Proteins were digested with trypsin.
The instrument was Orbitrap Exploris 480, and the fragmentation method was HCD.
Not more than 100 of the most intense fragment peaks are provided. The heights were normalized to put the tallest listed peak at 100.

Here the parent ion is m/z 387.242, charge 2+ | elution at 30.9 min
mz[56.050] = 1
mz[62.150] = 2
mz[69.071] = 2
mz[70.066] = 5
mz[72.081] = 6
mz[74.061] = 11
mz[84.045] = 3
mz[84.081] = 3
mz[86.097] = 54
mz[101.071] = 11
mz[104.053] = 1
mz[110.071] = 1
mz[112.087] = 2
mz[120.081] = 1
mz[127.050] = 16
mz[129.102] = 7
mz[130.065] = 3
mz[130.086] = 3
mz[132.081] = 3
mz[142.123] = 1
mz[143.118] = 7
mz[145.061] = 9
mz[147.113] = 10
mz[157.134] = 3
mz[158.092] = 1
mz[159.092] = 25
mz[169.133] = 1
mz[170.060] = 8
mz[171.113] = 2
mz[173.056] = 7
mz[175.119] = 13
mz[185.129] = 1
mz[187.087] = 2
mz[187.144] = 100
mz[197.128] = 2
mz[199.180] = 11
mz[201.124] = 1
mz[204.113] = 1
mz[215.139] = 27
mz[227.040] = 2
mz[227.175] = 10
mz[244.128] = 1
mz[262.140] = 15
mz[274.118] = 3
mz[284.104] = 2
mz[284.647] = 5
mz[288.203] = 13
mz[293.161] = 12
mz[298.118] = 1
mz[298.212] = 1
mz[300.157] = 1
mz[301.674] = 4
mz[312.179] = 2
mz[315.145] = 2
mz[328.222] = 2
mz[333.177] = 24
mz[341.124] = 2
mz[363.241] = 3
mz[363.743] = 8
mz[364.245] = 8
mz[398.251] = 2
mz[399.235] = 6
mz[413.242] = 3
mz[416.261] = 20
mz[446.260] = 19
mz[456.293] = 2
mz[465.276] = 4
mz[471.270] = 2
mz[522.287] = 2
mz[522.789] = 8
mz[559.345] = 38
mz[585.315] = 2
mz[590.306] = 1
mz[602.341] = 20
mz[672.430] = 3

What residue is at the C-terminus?
K = lysine.

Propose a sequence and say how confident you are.
1. TLIIADK: 99%

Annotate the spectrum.
a2: 187.14
L/I immonium: 86.10
y5: 559.35
b2: 215.14
y3: 333.18
y4: 446.26
y2: 262.14
LI-CO internal: 199.18
a1: 74.06
y1: 147.11
LI internal: 227.18
y1-H2O: 129.10
K-NH3 immonium: 84.08
y6: 672.43
IIAD internal: 413.24
IA-CO internal: 157.13
y1-NH3: 130.09
b3: 328.22
b2-H2O: 197.13
IIA internal: 298.21
y2-H2O: 244.13
IA internal: 185.13
IAD internal: 300.16

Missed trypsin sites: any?
Missed sites: 0.